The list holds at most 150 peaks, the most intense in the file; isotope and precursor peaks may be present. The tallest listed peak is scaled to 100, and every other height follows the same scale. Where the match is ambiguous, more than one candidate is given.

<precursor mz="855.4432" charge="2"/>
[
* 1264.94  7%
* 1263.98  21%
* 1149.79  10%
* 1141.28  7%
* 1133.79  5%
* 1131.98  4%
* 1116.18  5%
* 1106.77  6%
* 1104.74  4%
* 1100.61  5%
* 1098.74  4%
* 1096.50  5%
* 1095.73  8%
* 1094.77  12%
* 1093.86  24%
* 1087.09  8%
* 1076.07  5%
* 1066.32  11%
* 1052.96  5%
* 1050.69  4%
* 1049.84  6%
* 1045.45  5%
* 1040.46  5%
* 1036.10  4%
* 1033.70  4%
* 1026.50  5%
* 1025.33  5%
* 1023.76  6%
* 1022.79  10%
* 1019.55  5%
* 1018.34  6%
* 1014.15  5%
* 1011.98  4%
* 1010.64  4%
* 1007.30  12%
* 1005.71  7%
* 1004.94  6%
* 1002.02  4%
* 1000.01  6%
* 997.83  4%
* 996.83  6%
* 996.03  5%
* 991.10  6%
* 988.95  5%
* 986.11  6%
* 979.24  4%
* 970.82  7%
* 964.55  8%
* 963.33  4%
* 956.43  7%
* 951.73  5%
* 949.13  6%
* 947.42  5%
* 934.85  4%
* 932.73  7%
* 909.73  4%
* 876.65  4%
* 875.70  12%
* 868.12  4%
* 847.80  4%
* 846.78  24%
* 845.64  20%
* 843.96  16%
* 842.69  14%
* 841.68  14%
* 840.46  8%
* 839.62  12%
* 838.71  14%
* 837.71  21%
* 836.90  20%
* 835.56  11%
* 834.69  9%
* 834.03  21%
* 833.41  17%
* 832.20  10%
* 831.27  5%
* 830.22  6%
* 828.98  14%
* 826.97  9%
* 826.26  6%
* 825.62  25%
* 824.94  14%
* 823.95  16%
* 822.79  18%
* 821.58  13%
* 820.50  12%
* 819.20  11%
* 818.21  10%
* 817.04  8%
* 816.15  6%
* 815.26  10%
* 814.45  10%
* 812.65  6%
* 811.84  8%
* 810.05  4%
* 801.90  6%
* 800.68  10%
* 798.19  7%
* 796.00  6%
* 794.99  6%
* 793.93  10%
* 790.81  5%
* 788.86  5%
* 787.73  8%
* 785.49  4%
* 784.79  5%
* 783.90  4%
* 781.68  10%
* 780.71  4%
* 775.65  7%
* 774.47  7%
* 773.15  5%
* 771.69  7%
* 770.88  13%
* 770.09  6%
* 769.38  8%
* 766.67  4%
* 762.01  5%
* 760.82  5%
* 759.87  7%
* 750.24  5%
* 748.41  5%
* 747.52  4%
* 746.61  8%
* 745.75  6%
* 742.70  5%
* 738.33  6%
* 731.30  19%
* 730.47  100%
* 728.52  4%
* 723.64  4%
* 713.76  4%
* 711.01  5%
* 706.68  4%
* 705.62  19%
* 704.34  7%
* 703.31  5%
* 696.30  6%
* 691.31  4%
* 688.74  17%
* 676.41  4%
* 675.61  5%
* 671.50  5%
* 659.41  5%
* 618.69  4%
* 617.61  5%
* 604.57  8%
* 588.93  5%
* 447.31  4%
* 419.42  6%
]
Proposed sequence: FADIGIAM(+15.99)GITGTEVAK
Conf.: firm, 99%
Other candidates: none found
Elemental formula: C75H124N18O25S
Precursor error: +0.7 ppm
Matched intensity: 15%
Bond coverage: 6 of 16
Neutral mass: 1708.872 Da
Residues the ladder does not order: F1-I4, G5-I6, G9-I10, G12-K17
Interpreted peaks: 846.78 [prec-H2O²⁺], 1093.86 [y11], 1263.98 [y13], 705.62 [y7], 688.74 [b7], 875.70 [y9], 1094.77 [y11 M+1], 835.56 [b8], 1022.79 [y10], 800.68 [y8-H2O], 604.57 [y6], 1106.77 [b11], 1023.76 [y10 M+1], 617.61 [b6], 876.65 [y9 M+1], 706.68 [y7 M+1]

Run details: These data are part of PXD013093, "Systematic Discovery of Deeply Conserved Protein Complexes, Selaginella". Sample organism: Selaginella moellendorffii. The protease used was trypsin. Spectrometer: Orbitrap Fusion Lumos. MS2 resolution: low (0.5 m/z tolerance).